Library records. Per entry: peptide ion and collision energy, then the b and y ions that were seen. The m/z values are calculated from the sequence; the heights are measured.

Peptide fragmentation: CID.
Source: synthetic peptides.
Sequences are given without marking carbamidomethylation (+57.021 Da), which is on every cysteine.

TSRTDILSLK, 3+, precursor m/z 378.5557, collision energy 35
m/z 130.602 intensidad 3 <y2^2>
m/z 147.113 intensidad 5 <y1>
m/z 173.098 intensidad 1 <b3^2>
m/z 174.118 intensidad 1 <y3^2>
m/z 189.087 intensidad 4 <b2>
m/z 223.622 intensidad 1 <b4^2>
m/z 230.660 intensidad 24 <y4^2>
m/z 260.197 intensidad 5 <y2>
m/z 281.135 intensidad 20 <b5^2>
m/z 287.202 intensidad 7 <y5^2>
m/z 337.677 intensidad 25 <b6^2>
m/z 345.188 intensidad 3 <b3>
m/z 347.229 intensidad 83 <y3>
m/z 394.219 intensidad 8 <b7^2>
m/z 395.239 intensidad 7 <y7^2>
m/z 437.735 intensidad 2 <b8^2>
m/z 446.236 intensidad 2 <b4>
m/z 460.313 intensidad 100 <y4>
m/z 473.290 intensidad 36 <y8^2>
m/z 494.277 intensidad 1 <b9^2>
m/z 516.806 intensidad 49 <y9^2>
m/z 561.263 intensidad 29 <b5>
m/z 573.397 intensidad 16 <y5>
m/z 674.347 intensidad 31 <b6>
m/z 688.424 intensidad 1 <y6>
m/z 787.431 intensidad 1 <b7>
m/z 789.472 intensidad 1 <y7>
m/z 874.463 intensidad 1 <b8>

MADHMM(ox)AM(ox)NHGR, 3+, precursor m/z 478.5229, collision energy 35
m/z 175.119 intensidad 13 <y1>
m/z 185.103 intensidad 4 <y3^2>
m/z 203.085 intensidad 8 <b2>
m/z 228.089 intensidad 1 <b4^2>
m/z 232.140 intensidad 9 <y2>
m/z 242.125 intensidad 3 <y4^2>
m/z 293.609 intensidad 1 <b5^2>
m/z 315.642 intensidad 2 <y5^2>
m/z 318.112 intensidad 8 <b3>
m/z 367.127 intensidad 5 <b6^2>
m/z 369.199 intensidad 20 <y3>
m/z 402.646 intensidad 3 <b7^2>
m/z 424.679 intensidad 11 <y7^2>
m/z 455.171 intensidad 10 <b4>
m/z 476.163 intensidad 1 <b8^2>
m/z 483.242 intensidad 4 <y4>
m/z 490.199 intensidad 14 <y8^2>
m/z 533.185 intensidad 3 <b9^2>
m/z 558.728 intensidad 42 <y9^2>
m/z 586.211 intensidad 3 <b5>
m/z 601.714 intensidad 5 <b10^2>
m/z 616.242 intensidad 70 <y10^2>
m/z 630.225 intensidad 5 <b11^2>
m/z 630.278 intensidad 5 <y5>
m/z 651.760 intensidad 100 <y11^2>
m/z 701.315 intensidad 4 <y6>
m/z 733.247 intensidad 3 <b6>
m/z 804.284 intensidad 3 <b7>
m/z 848.350 intensidad 2 <y7>
m/z 951.319 intensidad 1 <b8>
m/z 979.391 intensidad 1 <y8>
m/z 1065.362 intensidad 1 <b9>

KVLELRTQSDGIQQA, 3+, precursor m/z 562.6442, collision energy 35
m/z 171.131 intensidad 1 <b3^2>
m/z 218.114 intensidad 6 <y2>
m/z 228.171 intensidad 1 <b2>
m/z 235.652 intensidad 1 <b4^2>
m/z 341.255 intensidad 1 <b3>
m/z 346.172 intensidad 2 <y3>
m/z 370.245 intensidad 1 <b6^2>
m/z 420.769 intensidad 1 <b7^2>
m/z 459.256 intensidad 1 <y4>
m/z 470.297 intensidad 1 <b4>
m/z 484.798 intensidad 5 <b8^2>
m/z 516.278 intensidad 1 <y5>
m/z 583.381 intensidad 1 <b5>
m/z 585.828 intensidad 2 <b10^2>
m/z 608.818 intensidad 1 <y11^2>
m/z 614.338 intensidad 7 <b11^2>
m/z 631.305 intensidad 1 <y6>
m/z 670.880 intensidad 66 <b12^2>
m/z 673.339 intensidad 1 <y12^2>
m/z 718.337 intensidad 1 <y7>
m/z 729.881 intensidad 1 <y13^2>
m/z 734.910 intensidad 100 <b13^2>
m/z 739.482 intensidad 1 <b6>
m/z 779.415 intensidad 1 <y14^2>
m/z 798.939 intensidad 31 <b14^2>
m/z 840.530 intensidad 1 <b7>
m/z 846.395 intensidad 1 <y8>
m/z 947.443 intensidad 1 <y9>
m/z 968.589 intensidad 1 <b8>
m/z 1055.621 intensidad 1 <b9>
m/z 1170.648 intensidad 1 <b10>
m/z 1227.669 intensidad 1 <b11>
m/z 1340.753 intensidad 1 <b12>

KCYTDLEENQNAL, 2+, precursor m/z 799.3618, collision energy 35
m/z 289.133 intensidad 1 <b2>
m/z 317.182 intensidad 3 <y3>
m/z 391.181 intensidad 1 <b6^2>
m/z 445.241 intensidad 3 <y4>
m/z 452.196 intensidad 5 <b3>
m/z 520.224 intensidad 1 <b8^2>
m/z 553.244 intensidad 6 <b4>
m/z 559.283 intensidad 10 <y5>
m/z 577.245 intensidad 2 <b9^2>
m/z 641.274 intensidad 6 <b10^2>
m/z 668.271 intensidad 33 <b5>
m/z 688.326 intensidad 14 <y6>
m/z 698.296 intensidad 30 <b11^2>
m/z 733.814 intensidad 100 <b12^2>
m/z 781.355 intensidad 75 <b6>
m/z 817.369 intensidad 10 <y7>
m/z 910.398 intensidad 37 <b7>
m/z 930.453 intensidad 7 <y8>
m/z 1039.440 intensidad 28 <b8>
m/z 1045.480 intensidad 4 <y9>
m/z 1146.527 intensidad 5 <y10>
m/z 1153.483 intensidad 12 <b9>
m/z 1281.542 intensidad 15 <b10>
m/z 1309.591 intensidad 2 <y11>
m/z 1395.584 intensidad 3 <b11>
m/z 1466.622 intensidad 1 <b12>
m/z 1469.621 intensidad 1 <y12>

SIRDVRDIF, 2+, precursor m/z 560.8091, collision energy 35
m/z 166.086 intensidad 7 <y1>
m/z 201.123 intensidad 2 <b2>
m/z 279.170 intensidad 2 <y2>
m/z 286.164 intensidad 1 <b5^2>
m/z 325.187 intensidad 2 <y5^2>
m/z 357.224 intensidad 6 <b3>
m/z 364.214 intensidad 7 <b6^2>
m/z 394.197 intensidad 1 <y3>
m/z 421.728 intensidad 100 <b7^2>
m/z 460.751 intensidad 11 <y7^2>
m/z 472.251 intensidad 73 <b4>
m/z 478.270 intensidad 43 <b8^2>
m/z 517.293 intensidad 3 <y8^2>
m/z 550.298 intensidad 5 <y4>
m/z 571.320 intensidad 1 <b5>
m/z 649.367 intensidad 56 <y5>
m/z 727.421 intensidad 1 <b6>
m/z 764.394 intensidad 8 <y6>
m/z 842.448 intensidad 1 <b7>
m/z 920.495 intensidad 2 <y7>
m/z 955.532 intensidad 3 <b8>

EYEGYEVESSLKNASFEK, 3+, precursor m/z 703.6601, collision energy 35
m/z 276.155 intensidad 2 <y2>
m/z 291.150 intensidad 1 <y5^2>
m/z 293.113 intensidad 2 <b2>
m/z 412.219 intensidad 2 <y7^2>
m/z 422.156 intensidad 1 <b3>
m/z 423.224 intensidad 1 <y3>
m/z 468.761 intensidad 1 <y8^2>
m/z 479.177 intensidad 1 <b4>
m/z 510.256 intensidad 1 <y4>
m/z 512.277 intensidad 4 <y9^2>
m/z 581.293 intensidad 1 <y5>
m/z 620.314 intensidad 18 <y11^2>
m/z 642.241 intensidad 1 <b5>
m/z 669.849 intensidad 32 <y12^2>
m/z 695.336 intensidad 6 <y6>
m/z 734.370 intensidad 100 <y13^2>
m/z 764.844 intensidad 1 <b13^2>
m/z 771.283 intensidad 1 <b6>
m/z 800.362 intensidad 1 <b14^2>
m/z 815.902 intensidad 17 <y14^2>
m/z 823.431 intensidad 1 <y7>
m/z 844.412 intensidad 89 <y15^2>
m/z 870.352 intensidad 1 <b7>
m/z 908.934 intensidad 22 <y16^2>
m/z 917.413 intensidad 1 <b16^2>
m/z 990.465 intensidad 1 <y17^2>
m/z 999.394 intensidad 1 <b8>
m/z 1023.547 intensidad 1 <y9>
m/z 1086.426 intensidad 1 <b9>
m/z 1110.579 intensidad 1 <y10>
m/z 1173.458 intensidad 1 <b10>
m/z 1239.622 intensidad 1 <y11>

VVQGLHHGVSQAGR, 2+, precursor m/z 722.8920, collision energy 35
m/z 232.140 intensidad 2 <y2>
m/z 303.178 intensidad 3 <y3>
m/z 327.203 intensidad 2 <b3>
m/z 384.224 intensidad 6 <b4>
m/z 386.217 intensidad 1 <b7^2>
m/z 406.212 intensidad 4 <y8^2>
m/z 414.727 intensidad 2 <b8^2>
m/z 431.236 intensidad 4 <y4>
m/z 464.262 intensidad 2 <b9^2>
m/z 474.742 intensidad 11 <y9^2>
m/z 497.308 intensidad 10 <b5>
m/z 518.268 intensidad 29 <y5>
m/z 531.284 intensidad 4 <y10^2>
m/z 559.794 intensidad 25 <y11^2>
m/z 571.807 intensidad 2 <b11^2>
m/z 617.337 intensidad 15 <y6>
m/z 623.824 intensidad 14 <y12^2>
m/z 634.367 intensidad 39 <b6>
m/z 635.836 intensidad 12 <b13^2>
m/z 673.358 intensidad 24 <y13^2>
m/z 674.358 intensidad 81 <y7>
m/z 771.426 intensidad 32 <b7>
m/z 811.417 intensidad 100 <y8>
m/z 828.448 intensidad 6 <b8>
m/z 927.516 intensidad 20 <b9>
m/z 948.476 intensidad 67 <y9>
m/z 1014.548 intensidad 4 <b10>
m/z 1061.560 intensidad 5 <y10>
m/z 1118.581 intensidad 18 <y11>
m/z 1142.607 intensidad 5 <b11>
m/z 1213.644 intensidad 4 <b12>
m/z 1246.640 intensidad 3 <y12>
m/z 1270.665 intensidad 5 <b13>
m/z 1345.708 intensidad 1 <y13>

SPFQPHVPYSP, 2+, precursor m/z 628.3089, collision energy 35
m/z 185.092 intensidad 5 <b2>
m/z 203.103 intensidad 11 <y2>
m/z 332.160 intensidad 22 <b3>
m/z 366.166 intensidad 6 <y3>
m/z 397.203 intensidad 8 <b7^2>
m/z 445.730 intensidad 4 <b8^2>
m/z 460.219 intensidad 32 <b4>
m/z 463.219 intensidad 61 <y4>
m/z 527.261 intensidad 19 <b9^2>
m/z 536.267 intensidad 49 <y9^2>
m/z 557.272 intensidad 12 <b5>
m/z 562.287 intensidad 27 <y5>
m/z 570.777 intensidad 100 <b10^2>
m/z 694.331 intensidad 5 <b6>
m/z 699.346 intensidad 6 <y6>
m/z 793.399 intensidad 89 <b7>
m/z 796.399 intensidad 45 <y7>
m/z 890.452 intensidad 5 <b8>
m/z 924.457 intensidad 9 <y8>
m/z 1053.515 intensidad 29 <b9>
m/z 1071.526 intensidad 8 <y9>
m/z 1140.547 intensidad 45 <b10>

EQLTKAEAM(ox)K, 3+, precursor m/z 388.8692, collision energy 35
m/z 147.113 intensidad 1 <y1>
m/z 147.578 intensidad 1 <y2^2>
m/z 183.096 intensidad 1 <y3^2>
m/z 247.618 intensidad 2 <y4^2>
m/z 258.108 intensidad 2 <b2>
m/z 283.136 intensidad 6 <y5^2>
m/z 294.148 intensidad 2 <y2>
m/z 300.671 intensidad 1 <b5^2>
m/z 336.190 intensidad 8 <b6^2>
m/z 347.184 intensidad 44 <y6^2>
m/z 365.185 intensidad 15 <y3>
m/z 371.193 intensidad 19 <b3>
m/z 397.707 intensidad 100 <y7^2>
m/z 400.711 intensidad 1 <b7^2>
m/z 436.230 intensidad 5 <b8^2>
m/z 454.250 intensidad 90 <y8^2>
m/z 494.228 intensidad 17 <y4>
m/z 509.747 intensidad 3 <b9^2>
m/z 518.279 intensidad 7 <y9^2>
m/z 565.265 intensidad 8 <y5>
m/z 600.335 intensidad 1 <b5>
m/z 671.372 intensidad 1 <b6>
m/z 693.360 intensidad 1 <y6>

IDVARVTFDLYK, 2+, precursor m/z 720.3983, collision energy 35
m/z 229.118 intensidad 1 <b2>
m/z 310.176 intensidad 12 <y2>
m/z 327.700 intensidad 1 <b6^2>
m/z 328.187 intensidad 1 <b3>
m/z 378.224 intensidad 1 <b7^2>
m/z 399.224 intensidad 1 <b4>
m/z 423.260 intensidad 25 <y3>
m/z 443.239 intensidad 1 <y7^2>
m/z 451.758 intensidad 1 <b8^2>
m/z 509.272 intensidad 3 <b9^2>
m/z 521.290 intensidad 1 <y8^2>
m/z 538.287 intensidad 4 <y4>
m/z 555.325 intensidad 3 <b5>
m/z 556.809 intensidad 2 <y9^2>
m/z 565.814 intensidad 1 <b10^2>
m/z 606.343 intensidad 100 <y10^2>
m/z 654.393 intensidad 3 <b6>
m/z 663.856 intensidad 4 <y11^2>
m/z 685.356 intensidad 4 <y5>
m/z 755.441 intensidad 4 <b7>
m/z 786.403 intensidad 4 <y6>
m/z 885.472 intensidad 3 <y7>
m/z 902.509 intensidad 9 <b8>
m/z 1017.536 intensidad 61 <b9>
m/z 1041.573 intensidad 1 <y8>
m/z 1112.610 intensidad 2 <y9>
m/z 1130.620 intensidad 32 <b10>
m/z 1211.678 intensidad 1 <y10>
m/z 1293.684 intensidad 23 <b11>
m/z 1326.705 intensidad 1 <y11>